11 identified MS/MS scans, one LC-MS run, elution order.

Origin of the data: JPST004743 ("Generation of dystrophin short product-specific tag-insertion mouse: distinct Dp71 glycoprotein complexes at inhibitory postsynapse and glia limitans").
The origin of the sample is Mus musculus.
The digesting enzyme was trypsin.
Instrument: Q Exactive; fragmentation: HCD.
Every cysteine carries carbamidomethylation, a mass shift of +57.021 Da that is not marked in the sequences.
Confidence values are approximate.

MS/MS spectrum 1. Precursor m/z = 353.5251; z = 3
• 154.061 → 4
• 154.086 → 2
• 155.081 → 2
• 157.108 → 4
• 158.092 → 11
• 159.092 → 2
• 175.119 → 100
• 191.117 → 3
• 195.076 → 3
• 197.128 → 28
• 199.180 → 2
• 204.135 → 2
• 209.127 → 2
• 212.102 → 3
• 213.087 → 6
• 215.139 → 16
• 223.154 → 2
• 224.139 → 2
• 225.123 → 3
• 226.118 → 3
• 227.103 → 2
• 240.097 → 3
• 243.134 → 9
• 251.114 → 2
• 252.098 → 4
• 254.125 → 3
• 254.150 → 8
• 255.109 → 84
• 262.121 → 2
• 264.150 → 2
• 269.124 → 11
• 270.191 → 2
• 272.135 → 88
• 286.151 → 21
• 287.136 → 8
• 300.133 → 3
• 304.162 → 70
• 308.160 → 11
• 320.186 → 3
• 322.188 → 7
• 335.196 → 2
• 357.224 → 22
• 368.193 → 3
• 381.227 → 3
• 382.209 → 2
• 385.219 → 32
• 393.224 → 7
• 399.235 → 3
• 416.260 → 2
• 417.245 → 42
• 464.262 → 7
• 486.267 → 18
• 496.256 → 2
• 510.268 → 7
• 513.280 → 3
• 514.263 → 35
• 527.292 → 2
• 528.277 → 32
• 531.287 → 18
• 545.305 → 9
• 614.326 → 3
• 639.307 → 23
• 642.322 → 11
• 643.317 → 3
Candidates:
#1 DRLEQLER (99%)
Precursor error: +1.7 ppm; Bond coverage: 6 of 7; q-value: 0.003; Source protein: Cyclin-dependent kinase 11B (Cdk11b, P24788); Residues: 166-173
Interpreted peaks: 175.119 [y1]; 272.135 [b2]; 255.109 [b2-NH3]; 304.162 [y2]; 417.245 [y3]; 514.263 [b4]; 385.219 [b3]; 528.277 [y4-NH3]; 357.224 [a3]; 286.151 [y2-H2O]; 486.267 [a4]; 215.139 [LE-CO internal]; 158.092 [y1-NH3]; 642.322 [b5]; 243.134 [LE internal]; 545.305 [y4]; 287.136 [y2-NH3]; 157.108 [y1-H2O]; 254.125 [b2-H2O]; 399.235 [y3-H2O]; 225.123 [LE-H2O internal]; 368.193 [b3-NH3]; 614.326 [a5]; 209.127 [y3(2+)]; 270.191 [RL internal]; 496.256 [b4-H2O]; 264.150 [y4-H2O(2+)]; 527.292 [y4-H2O]

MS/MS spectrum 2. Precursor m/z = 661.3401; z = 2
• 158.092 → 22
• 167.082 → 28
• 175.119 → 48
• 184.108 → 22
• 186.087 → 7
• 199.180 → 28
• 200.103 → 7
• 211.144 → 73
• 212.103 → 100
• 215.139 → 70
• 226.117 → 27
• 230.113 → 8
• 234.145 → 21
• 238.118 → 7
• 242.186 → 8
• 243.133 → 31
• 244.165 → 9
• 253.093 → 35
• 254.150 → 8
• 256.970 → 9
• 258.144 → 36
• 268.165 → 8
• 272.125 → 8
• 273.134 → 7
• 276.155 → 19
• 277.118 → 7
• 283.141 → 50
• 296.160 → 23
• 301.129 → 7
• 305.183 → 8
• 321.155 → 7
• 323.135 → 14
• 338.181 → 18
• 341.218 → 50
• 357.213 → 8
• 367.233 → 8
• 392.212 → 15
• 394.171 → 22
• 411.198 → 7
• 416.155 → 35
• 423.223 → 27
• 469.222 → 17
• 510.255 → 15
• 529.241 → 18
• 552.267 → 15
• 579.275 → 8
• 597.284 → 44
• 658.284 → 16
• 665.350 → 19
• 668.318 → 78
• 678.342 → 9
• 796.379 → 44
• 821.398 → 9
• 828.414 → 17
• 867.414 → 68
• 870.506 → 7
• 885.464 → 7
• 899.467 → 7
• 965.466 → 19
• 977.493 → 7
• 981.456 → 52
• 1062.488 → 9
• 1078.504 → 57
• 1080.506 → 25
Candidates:
#1 LKDHYLEFEK (90%)
Precursor error: -4.4 ppm; Bond coverage: 7 of 9; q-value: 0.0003; Source protein: PH and SEC7 domain-containing protein 3 (Psd3, Q2PFD7); Residues: 958-967
Interpreted peaks: 258.144 [y2-H2O]; 423.223 [y3]; 1080.506 [y8]; 276.155 [y2]; 965.466 [y7]; 665.350 [y5]; 828.414 [y6]; 552.267 [y4]; 1062.488 [y8-H2O]; 242.186 [b2]; 357.213 [b3]; 899.467 [b7]
Likely co-fragmented peptide: LEPNAQAQMYR, 2+, precursor 660.83. Ions: 175.119 [y1]; 243.133 [b2]; 338.181 [y2]; 469.222 [y3]; 597.284 [y4]; 668.318 [y5]; 796.379 [y6]; 867.414 [y7]; 981.456 [y8]; 1078.504 [y9]

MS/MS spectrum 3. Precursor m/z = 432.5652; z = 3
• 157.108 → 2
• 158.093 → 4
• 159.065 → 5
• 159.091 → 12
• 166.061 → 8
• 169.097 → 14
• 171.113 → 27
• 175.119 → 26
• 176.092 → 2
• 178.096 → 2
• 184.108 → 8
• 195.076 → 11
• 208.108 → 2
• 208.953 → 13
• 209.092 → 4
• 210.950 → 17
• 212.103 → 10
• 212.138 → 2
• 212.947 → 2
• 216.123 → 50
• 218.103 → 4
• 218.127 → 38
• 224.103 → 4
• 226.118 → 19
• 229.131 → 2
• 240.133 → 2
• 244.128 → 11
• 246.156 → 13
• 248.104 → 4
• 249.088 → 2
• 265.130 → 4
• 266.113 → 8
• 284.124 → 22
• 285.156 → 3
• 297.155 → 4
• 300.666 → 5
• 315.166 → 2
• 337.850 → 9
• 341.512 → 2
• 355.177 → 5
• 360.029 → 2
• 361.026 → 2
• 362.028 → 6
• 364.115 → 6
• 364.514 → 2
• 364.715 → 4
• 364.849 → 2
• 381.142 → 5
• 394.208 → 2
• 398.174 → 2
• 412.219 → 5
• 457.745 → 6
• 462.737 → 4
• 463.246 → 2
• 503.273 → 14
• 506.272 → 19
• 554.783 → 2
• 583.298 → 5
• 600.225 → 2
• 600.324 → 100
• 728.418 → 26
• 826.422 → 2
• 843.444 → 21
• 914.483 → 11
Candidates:
#1 GINPADKPAWAR (99%)
Precursor error: -3.4 ppm; Bond coverage: 9 of 11; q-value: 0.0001; Source protein: Misshapen-like kinase 1 (Mink1, Q9JM52); Residues: 512-523
Interpreted peaks: 600.324 [y5]; 171.113 [b2]; 175.119 [y1]; 728.418 [y6]; 284.124 [PAD internal]; 843.444 [y7]; 506.272 [y9(2+)]; 169.097 [PA internal]; 503.273 [y4]; 246.156 [y2]; 159.091 [imm W]; 244.128 [DK internal]; 914.483 [y8]; 212.103 [NP internal]; 337.850 [y9(3+)]; 184.108 [NP-CO internal]; 457.745 [y8(2+)]; 583.298 [y5-NH3]; 355.177 [PAW internal]; 300.666 [y5(2+)]; 412.219 [PADK internal]; 158.093 [y1-NH3]; 364.715 [y6(2+)]; 285.156 [b3]; 157.108 [y1-H2O]; 315.166 [ADK internal]; 229.131 [y2-NH3]; 554.783 [y10-NH3(2+)]; 208.108 [y3-NH3(2+)]; 826.422 [y7-NH3]

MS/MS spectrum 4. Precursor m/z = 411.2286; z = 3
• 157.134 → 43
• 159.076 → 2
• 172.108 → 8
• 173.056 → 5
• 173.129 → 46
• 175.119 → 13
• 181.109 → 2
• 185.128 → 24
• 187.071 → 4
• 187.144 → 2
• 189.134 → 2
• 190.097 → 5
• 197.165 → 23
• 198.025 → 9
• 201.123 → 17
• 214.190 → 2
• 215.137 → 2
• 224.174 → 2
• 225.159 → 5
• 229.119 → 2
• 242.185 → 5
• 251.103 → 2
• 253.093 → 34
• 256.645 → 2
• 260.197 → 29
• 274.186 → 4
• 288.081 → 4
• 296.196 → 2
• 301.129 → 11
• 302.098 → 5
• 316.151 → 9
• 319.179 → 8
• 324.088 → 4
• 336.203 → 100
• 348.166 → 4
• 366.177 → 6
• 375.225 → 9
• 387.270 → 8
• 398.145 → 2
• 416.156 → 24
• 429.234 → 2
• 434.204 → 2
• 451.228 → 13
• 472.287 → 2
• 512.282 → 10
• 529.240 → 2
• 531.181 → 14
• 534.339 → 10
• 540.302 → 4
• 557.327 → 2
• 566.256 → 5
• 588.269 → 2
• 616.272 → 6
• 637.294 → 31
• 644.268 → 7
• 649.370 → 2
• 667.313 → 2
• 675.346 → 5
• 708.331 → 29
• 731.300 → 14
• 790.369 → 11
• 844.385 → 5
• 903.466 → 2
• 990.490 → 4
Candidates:
#1 KISLDYHDIK (90%)
Precursor error: +2.5 ppm; Bond coverage: 7 of 9; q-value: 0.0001; Source protein: Intermembrane lipid transfer protein VPS13C (Vps13c, Q8BX70); Residues: 960-969
Interpreted peaks: 260.197 [y2]; 790.369 [y6]; 512.282 [y4]; 375.225 [y3]; 225.159 [b2-NH3]; 242.185 [b2]; 675.346 [y5]; 540.302 [b5-NH3]; 990.490 [y8]; 557.327 [b5]; 256.645 [y4(2+)]; 903.466 [y7]; 224.174 [b2-H2O]; 214.190 [a2]; 429.234 [b7(2+)]

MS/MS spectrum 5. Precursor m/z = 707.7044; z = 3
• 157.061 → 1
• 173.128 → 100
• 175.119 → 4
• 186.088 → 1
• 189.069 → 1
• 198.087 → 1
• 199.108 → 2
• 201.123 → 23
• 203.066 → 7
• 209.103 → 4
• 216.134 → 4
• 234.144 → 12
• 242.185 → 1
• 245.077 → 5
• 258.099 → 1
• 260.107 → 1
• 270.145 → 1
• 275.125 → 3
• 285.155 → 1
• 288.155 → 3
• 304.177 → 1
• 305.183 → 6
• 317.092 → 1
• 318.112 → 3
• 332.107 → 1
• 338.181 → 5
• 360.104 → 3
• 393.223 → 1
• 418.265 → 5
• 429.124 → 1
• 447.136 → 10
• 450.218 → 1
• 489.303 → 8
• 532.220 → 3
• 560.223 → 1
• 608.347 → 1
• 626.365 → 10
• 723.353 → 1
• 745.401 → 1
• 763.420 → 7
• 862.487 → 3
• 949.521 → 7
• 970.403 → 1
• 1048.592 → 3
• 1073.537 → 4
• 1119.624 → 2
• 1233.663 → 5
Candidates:
#1 SLSDEDLKNAVSVHHALASK (99%)
Precursor error: +2.4 ppm; Bond coverage: 14 of 19; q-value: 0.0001; Source protein: PH and SEC7 domain-containing protein 3 (Psd3, Q2PFD7); Residues: 825-844
Interpreted peaks: 173.128 [a2]; 201.123 [b2]; 234.144 [y2]; 626.365 [y6]; 447.136 [SDED internal]; 489.303 [y5]; 203.066 [SD internal]; 949.521 [y9]; 763.420 [y7]; 305.183 [y3]; 245.077 [DE internal]; 418.265 [y4]; 1233.663 [y12]; 216.134 [y2-H2O]; 209.103 [HA internal]; 275.125 [HH internal]; 288.155 [b3]; 360.104 [DED internal]; 532.220 [b5]; 1048.592 [y10]; 862.487 [y8]; 1119.624 [y11]; 186.088 [NA internal]; 393.223 [HALA internal]; 270.145 [b3-H2O]; 242.185 [LK internal]; 745.401 [y7-H2O]; 608.347 [y6-H2O]; 285.155 [NAV internal]; 332.107 [SDE internal]

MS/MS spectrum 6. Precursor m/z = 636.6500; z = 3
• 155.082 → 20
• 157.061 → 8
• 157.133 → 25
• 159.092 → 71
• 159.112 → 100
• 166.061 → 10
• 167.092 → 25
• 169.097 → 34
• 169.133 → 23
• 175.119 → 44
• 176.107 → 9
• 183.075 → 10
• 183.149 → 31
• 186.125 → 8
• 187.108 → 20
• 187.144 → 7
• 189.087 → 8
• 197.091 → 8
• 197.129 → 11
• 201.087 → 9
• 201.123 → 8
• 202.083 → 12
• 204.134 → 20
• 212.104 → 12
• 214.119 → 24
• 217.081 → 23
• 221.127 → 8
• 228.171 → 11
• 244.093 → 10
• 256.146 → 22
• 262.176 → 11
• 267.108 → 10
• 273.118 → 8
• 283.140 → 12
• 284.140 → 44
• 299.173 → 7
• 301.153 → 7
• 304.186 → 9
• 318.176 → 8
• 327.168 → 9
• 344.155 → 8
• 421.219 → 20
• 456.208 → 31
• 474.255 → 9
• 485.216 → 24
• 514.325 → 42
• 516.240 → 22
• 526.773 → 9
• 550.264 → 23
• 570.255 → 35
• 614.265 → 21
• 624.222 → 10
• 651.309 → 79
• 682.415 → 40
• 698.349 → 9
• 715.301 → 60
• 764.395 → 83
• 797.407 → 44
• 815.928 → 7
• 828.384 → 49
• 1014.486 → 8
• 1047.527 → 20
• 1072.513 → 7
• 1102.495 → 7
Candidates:
#1 VKPASAENPWLTEYM(+15.99)R (99%)
Precursor error: +1.8 ppm; Bond coverage: 8 of 15; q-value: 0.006; Source protein: Centriole, cilia and spindle-associated protein (Ccsap, Q8QZT2); Residues: 231-246
Interpreted peaks: 764.395 [y6-CH4SO]; 651.309 [y5-CH4SO]; 159.092 [imm W]; 715.301 [y5]; 828.384 [y6]; 175.119 [y1]; 797.407 [b8]; 570.255 [PASAEN internal]; 456.208 [PASAE internal]; 485.216 [y3]; 550.264 [y4-CH4SO]; 614.265 [y4]; 421.219 [y3-CH4SO]; 1047.527 [y8-CH4SO]; 228.171 [b2]; 327.168 [PASA internal]; 1014.486 [y7]

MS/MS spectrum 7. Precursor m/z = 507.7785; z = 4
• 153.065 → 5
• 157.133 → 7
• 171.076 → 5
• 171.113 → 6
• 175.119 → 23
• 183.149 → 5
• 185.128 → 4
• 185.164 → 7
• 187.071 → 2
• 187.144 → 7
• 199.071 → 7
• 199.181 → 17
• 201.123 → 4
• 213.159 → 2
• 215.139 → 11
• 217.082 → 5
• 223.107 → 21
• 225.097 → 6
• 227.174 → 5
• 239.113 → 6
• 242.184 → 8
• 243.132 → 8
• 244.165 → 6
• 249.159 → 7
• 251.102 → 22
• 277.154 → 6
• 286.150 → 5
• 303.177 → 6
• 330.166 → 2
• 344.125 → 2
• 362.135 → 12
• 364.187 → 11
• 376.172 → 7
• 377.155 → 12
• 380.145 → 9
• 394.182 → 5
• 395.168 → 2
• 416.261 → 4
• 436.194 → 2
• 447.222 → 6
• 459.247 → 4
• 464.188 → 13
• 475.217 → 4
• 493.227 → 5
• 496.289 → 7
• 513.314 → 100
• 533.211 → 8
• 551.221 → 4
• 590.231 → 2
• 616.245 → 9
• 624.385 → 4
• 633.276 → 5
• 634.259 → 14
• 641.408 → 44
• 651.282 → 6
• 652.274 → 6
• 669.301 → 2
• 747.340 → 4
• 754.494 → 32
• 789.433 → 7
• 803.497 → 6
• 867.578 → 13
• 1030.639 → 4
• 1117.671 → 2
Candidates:
#1 QQHSSTLESYLIKPIQR (99%)
Precursor error: +2.4 ppm; Bond coverage: 11 of 16; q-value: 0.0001; Source protein: Rho guanine nucleotide exchange factor TIAM1 (Tiam1, Q60610); Residues: 1176-1192
Interpreted peaks: 513.314 [y4]; 641.408 [y5]; 754.494 [y6]; 175.119 [y1]; 251.102 [SY internal]; 223.107 [SY-CO internal]; 199.181 [LI-CO internal]; 867.578 [y7]; 464.188 [b4-NH3]; 377.155 [b3-NH3]; 362.135 [ESY-H2O internal]; 364.187 [SYL internal]; 215.139 [TL internal]; 380.145 [ESY internal]; 243.132 [LE internal]; 242.184 [IK internal]; 187.144 [TL-CO internal]; 376.172 [b3-H2O]; 249.159 [YL-CO internal]; 496.289 [y4-NH3]; 199.071 [ES-H2O internal]; 239.113 [b2-H2O]; 303.177 [y2]; 225.097 [HS internal]; 277.154 [YL internal]; 652.274 [b6-NH3]; 651.282 [b6-H2O]; 217.082 [ES internal]; 227.174 [LI internal]; 493.227 [LESY internal]; 286.150 [y2-NH3]; 394.182 [b3]; 1030.639 [y8]; 551.221 [b5-NH3]; 624.385 [y5-NH3]; 416.261 [y3]; 330.166 [LES internal]; 1117.671 [y9]; 669.301 [b6]

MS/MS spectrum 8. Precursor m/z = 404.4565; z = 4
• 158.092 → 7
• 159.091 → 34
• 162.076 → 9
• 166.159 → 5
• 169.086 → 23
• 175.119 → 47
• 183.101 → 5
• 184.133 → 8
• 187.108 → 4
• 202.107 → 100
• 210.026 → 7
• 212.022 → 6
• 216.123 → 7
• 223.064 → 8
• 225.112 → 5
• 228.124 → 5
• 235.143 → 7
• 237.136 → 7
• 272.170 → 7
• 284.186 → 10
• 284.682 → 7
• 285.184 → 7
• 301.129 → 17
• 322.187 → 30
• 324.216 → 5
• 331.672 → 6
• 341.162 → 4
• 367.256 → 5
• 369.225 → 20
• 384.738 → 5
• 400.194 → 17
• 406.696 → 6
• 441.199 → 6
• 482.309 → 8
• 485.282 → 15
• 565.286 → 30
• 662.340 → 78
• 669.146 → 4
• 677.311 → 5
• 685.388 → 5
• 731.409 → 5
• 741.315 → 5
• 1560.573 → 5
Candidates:
#1 VYHVGM(+15.99)HIPGWFR (90%)
Precursor error: +2.7 ppm; Bond coverage: 5 of 12; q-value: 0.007; Source protein: Membrane-associated phosphatidylinositol transfer protein 2 (Pitpnm2, Q6ZPQ6); Residues: 62-74
Interpreted peaks: 662.340 [y5]; 175.119 [y1]; 159.091 [imm W]; 565.286 [y4]; 322.187 [y2]; 400.194 [b3]; 301.129 [YH internal]; 158.092 [y1-NH3]; 235.143 [a2]; 237.136 [HV internal]; 331.672 [y5(2+)]; 341.162 [PGW internal]

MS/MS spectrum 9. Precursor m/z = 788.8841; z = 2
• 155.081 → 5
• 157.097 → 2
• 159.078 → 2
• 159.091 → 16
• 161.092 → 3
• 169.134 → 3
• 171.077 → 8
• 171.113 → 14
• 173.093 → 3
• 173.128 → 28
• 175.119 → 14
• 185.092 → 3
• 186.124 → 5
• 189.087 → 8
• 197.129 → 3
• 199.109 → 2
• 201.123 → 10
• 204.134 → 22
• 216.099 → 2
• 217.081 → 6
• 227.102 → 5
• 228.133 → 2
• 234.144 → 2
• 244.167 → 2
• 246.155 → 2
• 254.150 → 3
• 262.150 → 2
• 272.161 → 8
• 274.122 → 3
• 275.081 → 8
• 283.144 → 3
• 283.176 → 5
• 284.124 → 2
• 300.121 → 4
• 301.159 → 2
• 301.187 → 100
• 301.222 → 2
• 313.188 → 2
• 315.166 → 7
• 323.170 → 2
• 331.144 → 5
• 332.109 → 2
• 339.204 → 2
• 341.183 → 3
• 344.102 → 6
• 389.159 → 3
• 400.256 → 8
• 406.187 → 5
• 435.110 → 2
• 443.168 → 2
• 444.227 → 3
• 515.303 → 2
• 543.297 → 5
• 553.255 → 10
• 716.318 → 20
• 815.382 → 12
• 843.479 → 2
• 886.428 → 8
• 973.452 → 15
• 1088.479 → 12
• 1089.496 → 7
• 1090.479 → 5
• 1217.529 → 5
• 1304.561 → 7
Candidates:
#1 SINCCVGLCLVPGK (90%)
Precursor error: -2.2 ppm; Bond coverage: 6 of 13; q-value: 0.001; Source protein: C2 calcium-dependent domain-containing protein 4C (C2cd4c, Q5HZI2); Residues: 339-352
Interpreted peaks: 301.187 [y3]; 173.128 [a2]; 204.134 [y2]; 201.123 [b2]; 400.256 [y4]; 315.166 [b3]; 331.144 [GLC internal]; 283.176 [y3-H2O]; 186.124 [y2-H2O]; 254.150 [VPG internal]; 444.227 [GLCL internal]; 843.479 [y8]; 435.110 [NCC internal]

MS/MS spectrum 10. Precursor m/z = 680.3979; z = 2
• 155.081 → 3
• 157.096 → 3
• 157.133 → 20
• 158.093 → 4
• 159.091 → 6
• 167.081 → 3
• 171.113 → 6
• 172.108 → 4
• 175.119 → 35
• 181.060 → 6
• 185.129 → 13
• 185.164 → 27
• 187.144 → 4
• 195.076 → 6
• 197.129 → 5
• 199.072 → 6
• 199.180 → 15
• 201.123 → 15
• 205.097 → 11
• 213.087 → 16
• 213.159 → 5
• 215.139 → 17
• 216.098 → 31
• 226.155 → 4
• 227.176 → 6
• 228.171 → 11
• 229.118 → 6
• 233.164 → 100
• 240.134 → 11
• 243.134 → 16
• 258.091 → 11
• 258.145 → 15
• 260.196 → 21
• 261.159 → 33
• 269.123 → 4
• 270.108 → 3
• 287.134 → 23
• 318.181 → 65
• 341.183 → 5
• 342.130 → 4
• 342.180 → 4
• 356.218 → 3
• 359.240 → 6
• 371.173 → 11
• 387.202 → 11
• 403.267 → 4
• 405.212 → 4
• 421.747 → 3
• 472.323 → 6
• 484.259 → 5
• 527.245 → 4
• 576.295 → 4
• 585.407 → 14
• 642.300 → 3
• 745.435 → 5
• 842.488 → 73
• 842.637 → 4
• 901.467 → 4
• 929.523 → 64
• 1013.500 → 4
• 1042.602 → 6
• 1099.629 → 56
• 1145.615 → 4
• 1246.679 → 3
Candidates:
#1 LFGLSPCLLALR (99%)
Precursor error: +5.0 ppm; Bond coverage: 9 of 11; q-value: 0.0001; Source protein: rRNA methyltransferase 1, mitochondrial (Mrm1, Q99J25); Residues: 50-61
Interpreted peaks: 233.164 [a2]; 842.488 [y7]; 318.181 [b3]; 929.523 [y8]; 1099.629 [y10]; 175.119 [y1]; 261.159 [b2]; 157.133 [LA-CO internal]; 201.123 [LS internal]; 258.145 [GLS internal]; 199.180 [LL-CO internal]; 585.407 [y5]; 185.129 [LA internal]; 387.202 [CLL internal]; 258.091 [PC internal]; 371.173 [PCL internal]; 205.097 [FG internal]; 240.134 [GLS-H2O internal]; 472.323 [y4]; 227.176 [LL internal]; 359.240 [y3]; 1042.602 [y9]; 171.113 [GL internal]; 484.259 [PCLL internal]; 745.435 [y6]; 158.093 [y1-NH3]; 405.212 [FGLS internal]; 421.747 [y7(2+)]

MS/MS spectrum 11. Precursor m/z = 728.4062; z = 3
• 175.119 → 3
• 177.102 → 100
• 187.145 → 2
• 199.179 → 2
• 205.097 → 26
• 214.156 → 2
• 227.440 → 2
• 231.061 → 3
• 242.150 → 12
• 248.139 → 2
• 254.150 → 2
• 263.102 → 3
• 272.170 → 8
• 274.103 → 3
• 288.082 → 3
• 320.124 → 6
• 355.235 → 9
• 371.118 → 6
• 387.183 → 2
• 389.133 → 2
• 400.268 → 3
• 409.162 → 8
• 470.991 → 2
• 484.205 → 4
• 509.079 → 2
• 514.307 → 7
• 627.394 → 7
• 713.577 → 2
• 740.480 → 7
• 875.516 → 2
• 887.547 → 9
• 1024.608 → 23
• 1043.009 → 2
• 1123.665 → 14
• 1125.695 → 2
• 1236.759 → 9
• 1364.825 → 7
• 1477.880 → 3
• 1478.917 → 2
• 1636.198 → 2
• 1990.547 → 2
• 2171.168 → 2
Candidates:
#1 GFDDGTLLQIVHFLLNKPR (99%)
Precursor error: +3.2 ppm; Bond coverage: 13 of 18; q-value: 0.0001; Source protein: Large ribosomal subunit protein mL65 (Mrps30, Q9D0G0); Residues: 406-424
Interpreted peaks: 177.102 [a2]; 205.097 [b2]; 1024.608 [y8]; 1123.665 [y9]; 242.150 [LQ internal]; 1236.759 [y10]; 887.547 [y7]; 355.235 [LLQ internal]; 272.170 [y2]; 627.394 [y5]; 1364.825 [y11]; 514.307 [y4]; 740.480 [y6]; 320.124 [b3]; 175.119 [y1]; 400.268 [y3]; 288.082 [DDG internal]; 274.103 [DGT internal]; 231.061 [DD internal]; 263.102 [FD internal]; 389.133 [DDGT internal]; 214.156 [LQ-CO internal]